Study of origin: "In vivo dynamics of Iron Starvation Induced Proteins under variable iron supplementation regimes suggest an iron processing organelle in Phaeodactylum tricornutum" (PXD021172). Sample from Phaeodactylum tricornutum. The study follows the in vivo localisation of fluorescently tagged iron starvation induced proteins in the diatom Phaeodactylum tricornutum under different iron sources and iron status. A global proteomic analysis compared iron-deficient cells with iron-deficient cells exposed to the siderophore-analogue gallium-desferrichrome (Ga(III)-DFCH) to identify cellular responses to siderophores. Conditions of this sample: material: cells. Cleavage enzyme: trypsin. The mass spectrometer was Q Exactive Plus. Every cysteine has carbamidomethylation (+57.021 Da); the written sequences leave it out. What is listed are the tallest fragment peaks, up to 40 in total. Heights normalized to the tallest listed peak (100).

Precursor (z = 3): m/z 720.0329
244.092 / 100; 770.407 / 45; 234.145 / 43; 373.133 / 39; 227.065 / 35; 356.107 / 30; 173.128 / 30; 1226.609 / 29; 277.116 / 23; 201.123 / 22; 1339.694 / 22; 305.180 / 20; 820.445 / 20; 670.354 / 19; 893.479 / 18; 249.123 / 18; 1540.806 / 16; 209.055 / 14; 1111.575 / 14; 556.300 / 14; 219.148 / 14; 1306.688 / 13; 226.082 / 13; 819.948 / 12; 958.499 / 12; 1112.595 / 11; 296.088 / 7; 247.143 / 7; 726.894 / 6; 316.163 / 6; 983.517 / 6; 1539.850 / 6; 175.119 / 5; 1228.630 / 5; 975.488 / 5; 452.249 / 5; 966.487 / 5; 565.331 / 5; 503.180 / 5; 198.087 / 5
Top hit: DQEFVSIIDQFRDLFASK (0.99)
Modifications: none; Formula: C98H148N24O31; Matched intensity: 85%; Bond coverage: 13 of 17; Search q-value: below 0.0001; Protein: Uncharacterized protein (PTTT1_LOCUS6283, A0A8J9X0Y9); Observed mass: 2157.077 Da; Residues whose order the peaks leave open: D1-Q2, F11-D13, S17-K18
Assigned peaks: 173.128 -> internal SI-CO, 201.123 -> internal SI, 219.148 -> internal FV-CO, 226.082 -> b2-H2O, 227.065 -> b2-NH3, 234.145 -> y2, 244.092 -> b2, 247.143 -> internal FV, 249.123 -> internal EF-CO, 277.116 -> internal EF, 305.180 -> y3, 356.107 -> b3-NH3, 373.133 -> b3, 452.249 -> y4, 503.180 -> b4-NH3, 556.300 -> y9++, 565.331 -> y5, 670.354 -> y11++, 726.894 -> y12++, 770.407 -> y13++, 819.948 -> y14++, 820.445 -> y14++ M+1, 893.479 -> y15++, 966.487 -> y8-NH3, 983.517 -> y8, 1111.575 -> y9, 1226.609 -> y10, 1339.694 -> y11